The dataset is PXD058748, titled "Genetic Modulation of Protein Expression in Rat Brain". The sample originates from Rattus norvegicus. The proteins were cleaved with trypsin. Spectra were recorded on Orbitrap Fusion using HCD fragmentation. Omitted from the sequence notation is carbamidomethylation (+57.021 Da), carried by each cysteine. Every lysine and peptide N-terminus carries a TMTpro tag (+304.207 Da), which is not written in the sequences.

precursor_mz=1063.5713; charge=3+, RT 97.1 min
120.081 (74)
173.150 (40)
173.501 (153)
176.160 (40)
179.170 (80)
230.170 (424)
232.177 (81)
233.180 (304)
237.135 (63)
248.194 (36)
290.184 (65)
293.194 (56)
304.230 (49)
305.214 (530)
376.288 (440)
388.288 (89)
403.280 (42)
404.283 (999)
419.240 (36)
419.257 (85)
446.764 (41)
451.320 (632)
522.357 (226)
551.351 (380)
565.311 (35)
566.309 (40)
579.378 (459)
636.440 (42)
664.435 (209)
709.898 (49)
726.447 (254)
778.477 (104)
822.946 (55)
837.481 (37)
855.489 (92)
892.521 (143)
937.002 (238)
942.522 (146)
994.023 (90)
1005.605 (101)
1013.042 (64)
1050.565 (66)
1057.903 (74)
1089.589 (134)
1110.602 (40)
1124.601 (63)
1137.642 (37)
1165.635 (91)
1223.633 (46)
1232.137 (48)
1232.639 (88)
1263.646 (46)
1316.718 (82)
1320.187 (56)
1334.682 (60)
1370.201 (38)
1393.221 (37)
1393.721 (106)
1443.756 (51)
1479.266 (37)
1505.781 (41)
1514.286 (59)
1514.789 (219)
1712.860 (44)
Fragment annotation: 120.081: imm F, 305.214: cleaved tag, 376.288: a1, 404.283: b1, 419.240: y5-18^2, 451.320: y1, 522.357: y2, 551.351: b2, 579.378: y3, 636.440: a3, 664.435: b3, 709.898: b9^2, 726.447: y4, 778.477: b4, 822.946: b11^2, 837.481: y5-18, 855.489: y5, 892.521: b5, 937.002: b13^2, 942.522: y6, 994.023: b14^2, 1005.605: b6, 1050.565: b15^2, 1057.903: parent-17^3, 1089.589: y7, 1137.642: a7, 1165.635: b7, 1223.633: b18-17^2, 1232.137: b18^2, 1232.639: b18^2+i, 1316.718: y9, 1393.221: y21^2, 1393.721: y21^2+i
Candidate peptides:
* VFLNNLCPRPEIDNIFSEFGAK (confidence 0.99)
Mods: only the fixed ones; Chemical formula: C133[13C]14H228N32[15N]4O40S; Calculated monoisotopic mass: 3187.6985 Da; Share of listed intensity explained: 71%; Bonds covered: 18 of 21; Protein: 1-phosphatidylinositol 4,5-bisphosphate phosphodiesterase beta-1 (Plcb1, P10687); Protein positions: 214-235; Observed mass: 3187.692 Da; Residues whose order the peaks leave open: P8-R9, P10-E11, I12-D13